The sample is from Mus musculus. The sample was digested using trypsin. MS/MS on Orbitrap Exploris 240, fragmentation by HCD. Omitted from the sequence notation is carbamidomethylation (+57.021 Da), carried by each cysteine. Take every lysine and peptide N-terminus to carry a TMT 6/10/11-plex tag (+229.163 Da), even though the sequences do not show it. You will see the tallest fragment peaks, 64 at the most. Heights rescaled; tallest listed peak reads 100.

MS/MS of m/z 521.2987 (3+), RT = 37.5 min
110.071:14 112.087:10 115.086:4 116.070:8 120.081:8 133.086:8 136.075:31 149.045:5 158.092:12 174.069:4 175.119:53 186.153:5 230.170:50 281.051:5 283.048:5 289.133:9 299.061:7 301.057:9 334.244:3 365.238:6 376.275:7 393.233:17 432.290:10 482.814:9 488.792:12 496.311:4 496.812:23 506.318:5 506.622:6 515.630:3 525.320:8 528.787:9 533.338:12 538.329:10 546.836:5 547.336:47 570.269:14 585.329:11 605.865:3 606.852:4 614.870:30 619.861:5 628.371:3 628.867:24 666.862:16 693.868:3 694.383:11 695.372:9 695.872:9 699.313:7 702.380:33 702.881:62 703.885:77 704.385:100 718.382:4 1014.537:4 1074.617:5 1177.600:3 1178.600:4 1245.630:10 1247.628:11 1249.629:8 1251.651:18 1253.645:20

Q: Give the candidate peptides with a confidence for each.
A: YIKETYMR (0.99)

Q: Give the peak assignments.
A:
mz,ion
175.119,y1
230.170,tag ion
547.336,b5²⁺
136.075,immonium Y
628.867,b6²⁺
496.812,b4²⁺
393.233,b1
570.269,y4
158.092,y1-NH3
585.329,y7²⁺
694.383,b7²⁺
432.290,b3²⁺
112.087,immonium R-NH3
538.329,b5-H2O²⁺
289.133,y2-NH3
528.787,y6²⁺
699.313,y5
365.238,a1
619.861,b6-H2O²⁺
506.318,b2

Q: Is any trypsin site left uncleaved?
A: 1, located after K3.

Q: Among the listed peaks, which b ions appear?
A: b1, b2, b3, b4, b5, b6 and b7.